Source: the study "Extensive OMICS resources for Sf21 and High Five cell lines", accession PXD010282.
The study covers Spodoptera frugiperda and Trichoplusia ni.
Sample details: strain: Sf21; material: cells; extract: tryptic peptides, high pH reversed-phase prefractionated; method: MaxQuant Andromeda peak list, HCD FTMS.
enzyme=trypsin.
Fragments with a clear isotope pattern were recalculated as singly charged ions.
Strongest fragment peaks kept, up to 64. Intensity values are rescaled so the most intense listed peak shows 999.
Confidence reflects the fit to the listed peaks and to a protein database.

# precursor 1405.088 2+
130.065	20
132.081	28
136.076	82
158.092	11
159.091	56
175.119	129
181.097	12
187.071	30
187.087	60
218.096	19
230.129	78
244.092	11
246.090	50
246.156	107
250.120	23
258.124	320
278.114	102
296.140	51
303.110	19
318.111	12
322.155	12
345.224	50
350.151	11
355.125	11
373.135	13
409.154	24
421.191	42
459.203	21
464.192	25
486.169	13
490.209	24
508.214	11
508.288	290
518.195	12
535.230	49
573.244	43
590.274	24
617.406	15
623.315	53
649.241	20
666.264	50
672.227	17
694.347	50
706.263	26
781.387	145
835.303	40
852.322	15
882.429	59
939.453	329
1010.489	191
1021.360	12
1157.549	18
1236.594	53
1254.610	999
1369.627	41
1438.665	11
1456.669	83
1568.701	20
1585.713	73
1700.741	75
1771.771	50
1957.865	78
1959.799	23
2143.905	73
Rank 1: AWYNMGEGEADESDPFAGTSADYVAR
Assignment confidence: 98%
Modified residues: none; Chemical formula: C121H169N31O45S; Theoretical neutral mass: 2808.1610 Da; Bond coverage: 21 of 25; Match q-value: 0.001; Neutral mass: 2808.161 Da; Residues the ladder does not order: A1-W2, G6-E9
Ions assigned:
m/z 175.119: y1
m/z 246.156: y2
m/z 345.224: y3
m/z 508.288: y4
m/z 623.315: y5
m/z 694.347: y6
m/z 781.387: y7
m/z 882.429: y8
m/z 939.453: y9
m/z 1010.489: y10
m/z 1157.549: y11
m/z 1254.610: y12
m/z 1369.627: y13
m/z 1456.669: y14
m/z 1585.713: y15
m/z 1700.741: y16
m/z 1771.771: y17
m/z 2143.905: y21
m/z 258.124: b2
m/z 421.191: b3
m/z 535.230: b4
m/z 666.264: b5
m/z 158.092: y1-NH3
m/z 1236.594: y12-H2O
m/z 1438.665: y14-H2O
m/z 1568.701: y15-NH3
m/z 649.241: b5-NH3
m/z 706.263: b6-NH3
m/z 835.303: b7-NH3
m/z 1021.360: b9-NH3
m/z 230.129: a2
m/z 187.071: internal GE
m/z 218.096: internal NM-CO
m/z 244.092: internal GEG
m/z 246.090: internal NM
m/z 250.120: internal YN-CO
m/z 278.114: internal YN
m/z 303.110: internal NMG
m/z 318.111: internal MGE
m/z 322.155: internal WY-CO
m/z 350.151: internal WY
m/z 373.135: internal GEGE
m/z 409.154: internal YNM
m/z 464.192: internal WYN
m/z 136.076: Y immonium
m/z 159.091: W immonium